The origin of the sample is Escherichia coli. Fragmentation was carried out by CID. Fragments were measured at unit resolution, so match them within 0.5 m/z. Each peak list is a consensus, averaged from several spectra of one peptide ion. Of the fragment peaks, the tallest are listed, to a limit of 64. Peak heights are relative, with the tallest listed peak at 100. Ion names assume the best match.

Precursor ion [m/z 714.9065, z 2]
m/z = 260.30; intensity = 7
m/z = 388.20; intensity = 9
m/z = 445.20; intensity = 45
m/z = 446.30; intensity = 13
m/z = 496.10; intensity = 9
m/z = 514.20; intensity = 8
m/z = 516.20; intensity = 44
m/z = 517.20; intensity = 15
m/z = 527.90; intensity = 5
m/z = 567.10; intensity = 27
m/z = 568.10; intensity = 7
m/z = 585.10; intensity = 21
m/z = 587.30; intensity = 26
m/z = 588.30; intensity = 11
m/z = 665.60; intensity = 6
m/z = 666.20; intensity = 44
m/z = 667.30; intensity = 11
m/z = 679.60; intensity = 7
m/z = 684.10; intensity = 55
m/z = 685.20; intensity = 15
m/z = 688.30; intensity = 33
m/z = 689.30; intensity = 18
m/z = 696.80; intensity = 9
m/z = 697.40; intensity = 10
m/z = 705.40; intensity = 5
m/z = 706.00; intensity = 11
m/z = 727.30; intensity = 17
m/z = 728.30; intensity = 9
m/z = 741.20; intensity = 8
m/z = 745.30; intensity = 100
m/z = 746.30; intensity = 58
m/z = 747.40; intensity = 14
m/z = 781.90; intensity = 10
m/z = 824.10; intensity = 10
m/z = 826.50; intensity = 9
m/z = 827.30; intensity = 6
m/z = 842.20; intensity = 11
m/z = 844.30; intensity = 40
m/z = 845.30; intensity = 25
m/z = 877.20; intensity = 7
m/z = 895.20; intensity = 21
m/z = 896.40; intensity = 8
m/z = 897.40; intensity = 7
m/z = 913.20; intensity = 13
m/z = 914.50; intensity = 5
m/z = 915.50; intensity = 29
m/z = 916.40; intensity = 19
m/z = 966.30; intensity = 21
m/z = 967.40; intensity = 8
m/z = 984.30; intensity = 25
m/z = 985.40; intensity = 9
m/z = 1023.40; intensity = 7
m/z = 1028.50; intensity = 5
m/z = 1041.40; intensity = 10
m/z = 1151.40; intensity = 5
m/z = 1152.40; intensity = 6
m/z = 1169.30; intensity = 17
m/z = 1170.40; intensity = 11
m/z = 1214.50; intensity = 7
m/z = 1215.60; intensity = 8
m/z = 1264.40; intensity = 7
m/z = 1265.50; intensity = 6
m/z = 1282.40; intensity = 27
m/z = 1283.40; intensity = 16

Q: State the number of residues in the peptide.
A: Residue count: 15.

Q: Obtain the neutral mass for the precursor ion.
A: Applying (m/z − 1.00728) × 2 yields 1427.798 Da.

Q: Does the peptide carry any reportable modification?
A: Modifications to report: none.

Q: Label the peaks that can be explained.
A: {"y2": 260.30, "y3": 388.20, "y4": 445.20, "y5": 516.20, "y6": 587.30, "y7": 688.30, "y8": 745.30, "y9": 844.30, "y10": 915.50, "y11": 1028.50, "y13": 1214.50, "b5": 514.20, "b6": 585.10, "b7": 684.10, "b8": 741.20, "b9": 842.20, "b10": 913.20, "b11": 984.30, "b12": 1041.40, "b13": 1169.30, "b14": 1282.40, "y8-H2O": 727.30, "b5-H2O": 496.10, "b6-H2O": 567.10, "b7-H2O": 666.20, "b10-H2O": 895.20, "b11-H2O": 966.30, "b12-H2O": 1023.40, "b13-H2O": 1151.40, "b13-NH3": 1152.40, "b14-H2O": 1264.40, "p-H2O^2": 706.00, "y4+i": 446.30, "y5+i": 517.20, "b6-H2O+i": 568.10, "y6+i": 588.30, "b7-H2O+i": 667.30, "b7+i": 685.20, "y7+i": 689.30, "y8-H2O+i": 728.30, "y8+i": 746.30, "y9+i": 845.30, "y10+i": 916.40, "b11-H2O+i": 967.40, "b11+i": 985.40, "b13+i": 1170.40, "b14+i": 1283.40}

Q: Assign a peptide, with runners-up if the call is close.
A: TIADLAVGTAAGQIK (99%)